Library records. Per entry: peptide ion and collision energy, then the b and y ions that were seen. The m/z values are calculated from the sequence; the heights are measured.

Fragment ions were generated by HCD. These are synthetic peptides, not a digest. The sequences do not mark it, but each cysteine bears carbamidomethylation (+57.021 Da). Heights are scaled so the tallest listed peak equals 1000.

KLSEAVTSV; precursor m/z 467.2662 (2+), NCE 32
118.086 | 591 = y(1)
205.118 | 1000 = y(2)
242.186 | 57 = b(2)
306.166 | 125 = y(3)
329.218 | 47 = b(3)
365.211 | 34 = b(7)^2
458.261 | 81 = b(4)
529.298 | 563 = b(5)
628.366 | 478 = b(6)
729.414 | 235 = b(7)
816.446 | 130 = b(8)

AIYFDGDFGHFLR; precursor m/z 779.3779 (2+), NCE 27
175.119 | 81 = y(1)
185.128 | 221 = b(2)
288.203 | 63 = y(2)
348.192 | 291 = b(3)
388.714 | 7 = y(6)^2
435.271 | 98 = y(3)
474.738 | 60 = y(8)^2
495.260 | 30 = b(4)
532.251 | 91 = y(9)^2
572.330 | 64 = y(4)
605.786 | 294 = y(10)^2
610.287 | 38 = b(5)
629.352 | 155 = y(5)
667.309 | 9 = b(6)
687.317 | 1000 = y(11)^2
692.322 | 9 = b(12)^2
743.859 | 75 = y(12)^2
776.420 | 256 = y(6)
782.336 | 35 = b(7)
891.447 | 66 = y(7)
929.404 | 10 = b(8)
948.469 | 364 = y(8)
986.425 | 4 = b(9)
1063.496 | 506 = y(9)
1123.484 | 30 = b(10)
1210.564 | 396 = y(10)
1270.553 | 19 = b(11)
1373.627 | 277 = y(11)
1383.637 | 24 = b(12)

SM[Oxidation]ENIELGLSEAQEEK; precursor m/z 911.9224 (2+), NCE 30
147.113 | 101 = y(1)
235.075 | 328 = b(2)
276.155 | 45 = y(2)
364.117 | 130 = b(3)
405.198 | 109 = y(3)
478.160 | 262 = b(4)
533.257 | 129 = y(4)
591.244 | 274 = b(5)
604.294 | 182 = y(5)
720.287 | 140 = b(6)
733.336 | 138 = y(6)
820.368 | 428 = y(7)
833.371 | 38 = b(7)
933.452 | 142 = y(8)
990.474 | 1000 = y(9)
1103.558 | 643 = y(10)
1232.600 | 770 = y(11)
1345.685 | 205 = y(12)
1459.728 | 97 = y(13)
1588.770 | 94 = y(14)

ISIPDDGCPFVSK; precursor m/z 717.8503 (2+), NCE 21
147.113 | 41 = y(1)
201.123 | 136 = b(2)
234.145 | 48 = y(2)
314.207 | 50 = b(3)
333.213 | 12 = y(3)
561.250 | 1000 = y(10)^2
577.334 | 23 = y(5)
617.792 | 300 = y(11)^2
641.314 | 23 = b(6)
661.308 | 12 = y(12)^2
794.387 | 35 = y(7)
909.413 | 22 = y(8)
1024.440 | 26 = y(9)
1121.493 | 712 = y(10)
1201.556 | 23 = b(11)
1234.577 | 21 = y(11)
1321.609 | 26 = y(12)

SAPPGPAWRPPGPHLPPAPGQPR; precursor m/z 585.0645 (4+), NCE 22
159.076 | 155 = b(2)
256.129 | 64 = b(3)
272.172 | 11 = y(2)
277.656 | 216 = y(5)^2
361.701 | 12 = y(7)^2
410.227 | 1000 = y(8)^2
457.252 | 23 = y(4)
466.769 | 28 = y(9)^2
554.305 | 234 = y(5)
587.322 | 14 = y(16)^3
625.342 | 52 = y(6)
643.352 | 22 = y(18)^3
662.359 | 50 = y(19)^3
694.710 | 492 = y(20)^3
722.394 | 122 = y(7)
727.061 | 990 = y(21)^3
759.902 | 64 = b(15)^2
819.447 | 102 = y(8)

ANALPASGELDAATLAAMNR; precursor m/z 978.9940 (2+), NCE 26
175.119 | 173 = y(1)
186.087 | 60 = b(2)
257.124 | 720 = b(3)
370.208 | 95 = b(4)
562.277 | 76 = y(5)
776.408 | 100 = y(7)
794.393 | 967 = y(16)^2
850.935 | 211 = y(17)^2
918.483 | 196 = y(9)
1033.510 | 96 = y(10)
1146.594 | 88 = y(11)
1332.658 | 105 = y(13)
1419.690 | 95 = y(14)
1490.727 | 78 = y(15)
1587.780 | 1000 = y(16)

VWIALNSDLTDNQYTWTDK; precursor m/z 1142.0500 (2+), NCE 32
147.113 | 49 = y(1)
262.140 | 79 = y(2)
286.155 | 1000 = b(2)
363.187 | 193 = y(3)
399.239 | 359 = b(3)
470.276 | 251 = b(4)
549.267 | 206 = y(4)
583.360 | 69 = b(5)
650.314 | 228 = y(5)
813.378 | 143 = y(6)
941.436 | 65 = y(7)
1055.479 | 132 = y(8)
1170.506 | 119 = y(9)
1271.554 | 174 = y(10)
1384.638 | 140 = y(11)
1499.665 | 85 = y(12)
1586.697 | 75 = y(13)
1700.740 | 137 = y(14)
1813.824 | 83 = y(15)
1884.861 | 75 = y(16)